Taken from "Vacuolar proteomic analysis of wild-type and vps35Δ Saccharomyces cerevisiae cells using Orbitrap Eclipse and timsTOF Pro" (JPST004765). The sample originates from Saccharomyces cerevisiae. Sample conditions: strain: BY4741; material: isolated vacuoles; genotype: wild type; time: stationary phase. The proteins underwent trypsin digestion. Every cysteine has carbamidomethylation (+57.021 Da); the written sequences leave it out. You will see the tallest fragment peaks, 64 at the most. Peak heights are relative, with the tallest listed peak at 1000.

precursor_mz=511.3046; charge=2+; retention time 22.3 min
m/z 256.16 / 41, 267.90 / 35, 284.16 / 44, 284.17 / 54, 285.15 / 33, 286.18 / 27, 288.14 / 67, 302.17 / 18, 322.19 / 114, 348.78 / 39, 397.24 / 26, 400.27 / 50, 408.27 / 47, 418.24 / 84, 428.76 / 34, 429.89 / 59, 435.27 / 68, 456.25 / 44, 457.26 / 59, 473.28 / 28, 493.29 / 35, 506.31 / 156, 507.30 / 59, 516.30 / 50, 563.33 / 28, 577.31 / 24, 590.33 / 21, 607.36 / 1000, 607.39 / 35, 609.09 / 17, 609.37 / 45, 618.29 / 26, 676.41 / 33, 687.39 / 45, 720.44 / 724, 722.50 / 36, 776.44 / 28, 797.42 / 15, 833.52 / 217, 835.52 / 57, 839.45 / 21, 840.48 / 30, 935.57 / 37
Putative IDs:
* STIITALFR: almost certain, 99%
PTMs: none
Backbone bonds with an ion: 5 of 8
Identified fragments:
284.16 b3-H2O
286.18 int(ITA)
302.17 b3
397.24 b4-H2O
408.27 y7-H2O²⁺
435.27 y3
506.31 y4
516.30 b5
590.33 y5-NH3
607.36 y5
720.44 y6
833.52 y7